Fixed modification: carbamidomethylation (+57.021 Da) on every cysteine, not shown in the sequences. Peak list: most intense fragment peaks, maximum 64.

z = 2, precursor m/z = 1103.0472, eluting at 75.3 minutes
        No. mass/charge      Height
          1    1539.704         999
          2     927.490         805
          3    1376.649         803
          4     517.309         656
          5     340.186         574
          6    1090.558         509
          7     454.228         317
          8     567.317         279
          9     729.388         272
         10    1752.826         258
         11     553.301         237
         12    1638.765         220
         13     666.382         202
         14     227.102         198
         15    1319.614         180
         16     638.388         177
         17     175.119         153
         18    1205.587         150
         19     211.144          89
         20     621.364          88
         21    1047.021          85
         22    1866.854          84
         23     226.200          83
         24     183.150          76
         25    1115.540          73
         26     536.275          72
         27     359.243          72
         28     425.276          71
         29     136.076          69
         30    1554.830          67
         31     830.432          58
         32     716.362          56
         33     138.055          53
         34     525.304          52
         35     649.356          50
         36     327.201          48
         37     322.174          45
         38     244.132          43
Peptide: LPELNVYGNDYPTPDGTAIR
Conf.: 0.99
Mass error: +2.2 ppm | From protein: UDP-glucose 4-epimerase (A0A3Q7IPZ1) | Location: 255-274 | Order not fixed by the main ion series: L1-P2, P14-D15, G16-T17, A18-I19
Assignments:
1539.704	y14
927.490	y9
1376.649	y13
517.309	y5
340.186	b3
1090.558	y10
454.228	PELN internal
567.317	b5
729.388	y7
1752.826	y16
553.301	PELNV internal
1638.765	y15
666.382	b6
227.102	PE internal
1319.614	y12
638.388	a6
175.119	y1
1205.587	y11
211.144	b2
183.150	a2
1115.540	b10
359.243	y3
136.076	Y immonium
830.432	y8
716.362	PELNVY internal
649.356	b6-NH3
327.201	LNV internal
322.174	b3-H2O

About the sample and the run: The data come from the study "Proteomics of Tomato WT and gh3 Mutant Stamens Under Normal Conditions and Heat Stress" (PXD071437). Organism(s): Solanum lycopersicum. Sample conditions: strain: Micro-Tom; material: stamens from 10 mm floral buds. The digesting enzyme was trypsin. Acquisition was done on Q Exactive.